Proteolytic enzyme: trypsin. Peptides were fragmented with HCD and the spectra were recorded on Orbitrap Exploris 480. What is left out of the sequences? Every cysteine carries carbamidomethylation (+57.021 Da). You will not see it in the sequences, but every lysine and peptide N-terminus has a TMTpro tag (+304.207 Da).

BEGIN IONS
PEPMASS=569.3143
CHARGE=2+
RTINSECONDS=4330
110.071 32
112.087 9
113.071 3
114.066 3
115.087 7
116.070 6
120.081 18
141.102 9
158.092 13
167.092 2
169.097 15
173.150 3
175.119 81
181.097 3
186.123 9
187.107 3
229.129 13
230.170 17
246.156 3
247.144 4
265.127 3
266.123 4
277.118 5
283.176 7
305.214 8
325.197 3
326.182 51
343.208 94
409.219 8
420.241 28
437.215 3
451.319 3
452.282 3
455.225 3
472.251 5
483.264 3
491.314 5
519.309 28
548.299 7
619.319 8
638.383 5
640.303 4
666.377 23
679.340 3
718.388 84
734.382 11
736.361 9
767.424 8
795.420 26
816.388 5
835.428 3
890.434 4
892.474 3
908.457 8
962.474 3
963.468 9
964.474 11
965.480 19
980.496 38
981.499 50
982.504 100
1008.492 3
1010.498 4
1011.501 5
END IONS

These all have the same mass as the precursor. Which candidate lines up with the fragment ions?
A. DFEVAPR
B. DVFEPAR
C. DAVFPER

B fits best. Ion matches (b and y): 5 for A, 11 for B and 3 for C.

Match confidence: very high, 99%
What each peak is: {"y3": 343.208, "y6": 718.388, "y1": 175.119, "y3-NH3": 326.182, "b1": 420.241, "b2": 519.309, "b4": 795.420, "b3": 666.377, "immonium F": 120.081, "PA internal": 169.097, "y2-NH3": 229.129, "y1-NH3": 158.092, "PA-CO internal": 141.102, "immonium R-NH3": 112.087, "a4": 767.424, "intact tag": 305.214, "y5": 619.319, "a3": 638.383, "y4": 472.251, "a2": 491.314, "FE internal": 277.118, "VF internal": 247.144, "y4-NH3": 455.225, "b5": 892.474, "y3-H2O": 325.197, "y2": 246.156}
Another precursor seems to contribute: NEMGHTPLDYAR/3 at m/z 569.95, with y3 409.219, b2 548.299, b3 679.340, y6 734.382, b4 736.361, y7 835.428